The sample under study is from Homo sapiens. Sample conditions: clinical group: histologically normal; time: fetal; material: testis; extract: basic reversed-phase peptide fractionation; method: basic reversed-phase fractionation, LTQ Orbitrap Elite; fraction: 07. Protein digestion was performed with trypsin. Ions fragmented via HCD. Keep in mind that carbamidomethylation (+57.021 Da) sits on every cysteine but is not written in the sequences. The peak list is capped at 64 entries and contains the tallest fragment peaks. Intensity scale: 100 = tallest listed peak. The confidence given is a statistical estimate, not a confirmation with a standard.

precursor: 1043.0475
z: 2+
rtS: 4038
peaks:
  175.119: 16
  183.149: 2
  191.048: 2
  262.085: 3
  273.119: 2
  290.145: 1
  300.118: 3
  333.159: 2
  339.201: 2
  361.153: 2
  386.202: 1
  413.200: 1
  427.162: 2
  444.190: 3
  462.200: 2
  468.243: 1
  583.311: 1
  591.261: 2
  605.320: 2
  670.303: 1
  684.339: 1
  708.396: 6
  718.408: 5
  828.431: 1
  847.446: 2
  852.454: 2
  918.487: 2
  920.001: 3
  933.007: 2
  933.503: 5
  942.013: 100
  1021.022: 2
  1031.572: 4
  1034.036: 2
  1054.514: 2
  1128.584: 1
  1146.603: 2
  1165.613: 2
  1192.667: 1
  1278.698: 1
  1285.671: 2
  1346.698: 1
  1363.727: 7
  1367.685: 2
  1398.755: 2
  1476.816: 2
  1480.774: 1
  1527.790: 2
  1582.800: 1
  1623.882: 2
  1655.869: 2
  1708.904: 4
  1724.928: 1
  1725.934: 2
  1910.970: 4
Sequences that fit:
1. SDPIQEIRDLAEITTLDR 90%
Observed mass: 2084.080 Da
Fragment assignments:
mz,ion
942.013,y16^2
175.119,y1
708.396,y12^2
933.503,y16-NH3^2
718.408,y6
1910.970,b17
1031.572,y9
300.118,b3
1146.603,y10
1527.790,y13-NH3
1034.036,p-H2O^2
933.007,y16-H2O^2
339.201,internal-PIQ
1367.685,b12
1054.514,b9
273.119,y2-NH3
1285.671,y11-NH3
918.487,y8
605.320,y5
847.446,y7
1655.869,y14-NH3
1398.755,y12-NH3
670.303,b6
468.243,internal-PIQE
1480.774,b13
386.202,y3-NH3
684.339,b12^2
413.200,b4
290.145,y2
828.431,y14-NH3^2
1128.584,y10-H2O